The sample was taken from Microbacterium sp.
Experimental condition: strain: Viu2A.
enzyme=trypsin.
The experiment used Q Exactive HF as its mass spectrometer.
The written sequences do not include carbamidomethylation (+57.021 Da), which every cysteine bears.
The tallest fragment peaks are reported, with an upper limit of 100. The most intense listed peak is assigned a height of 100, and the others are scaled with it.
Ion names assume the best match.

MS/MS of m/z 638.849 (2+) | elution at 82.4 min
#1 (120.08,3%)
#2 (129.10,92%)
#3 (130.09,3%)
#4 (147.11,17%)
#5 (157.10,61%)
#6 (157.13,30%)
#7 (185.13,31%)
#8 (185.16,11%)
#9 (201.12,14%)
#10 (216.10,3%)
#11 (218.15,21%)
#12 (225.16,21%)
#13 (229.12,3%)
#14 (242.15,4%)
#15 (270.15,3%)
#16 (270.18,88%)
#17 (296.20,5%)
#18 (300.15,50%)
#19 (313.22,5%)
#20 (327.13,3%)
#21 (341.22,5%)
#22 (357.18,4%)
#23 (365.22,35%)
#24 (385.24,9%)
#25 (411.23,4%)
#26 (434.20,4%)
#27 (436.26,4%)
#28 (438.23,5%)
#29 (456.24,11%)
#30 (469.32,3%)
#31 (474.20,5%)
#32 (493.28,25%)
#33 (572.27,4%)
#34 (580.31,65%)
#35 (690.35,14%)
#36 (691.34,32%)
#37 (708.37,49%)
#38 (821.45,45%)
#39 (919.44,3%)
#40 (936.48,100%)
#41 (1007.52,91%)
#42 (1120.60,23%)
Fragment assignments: [(147.11, "y1"), (218.15, "y2"), (365.22, "y3"), (436.26, "y4"), (493.28, "y5"), (580.31, "y6"), (708.37, "y7"), (821.45, "y8"), (411.23, "y8 2+"), (936.48, "y9"), (1007.52, "y10"), (1120.60, "y11"), (157.10, "b2"), (270.18, "b3"), (341.22, "b4"), (456.24, "b5"), (130.09, "y1-NH3"), (201.12, "y2-NH3"), (690.35, "y7-H2O"), (691.34, "y7-NH3"), (438.23, "b5-H2O"), (129.10, "a2"), (313.22, "a4"), (157.13, "internal LA-CO"), (185.13, "internal LA"), (216.10, "internal QS"), (229.12, "internal DI"), (242.15, "internal IQ"), (300.15, "internal LAD"), (357.18, "internal DIQ"), (120.08, "Imm-F")]
First choice: GVLADIQSGAFAK 99%
Mods: none; Formula: C57H93N15O18; Matched intensity: 93%; Protein: Ketol-acid reductoisomerase (ilvC, A0ACD4B1R5); Position in protein: 278-290; Stretches of unproven order: G1-V2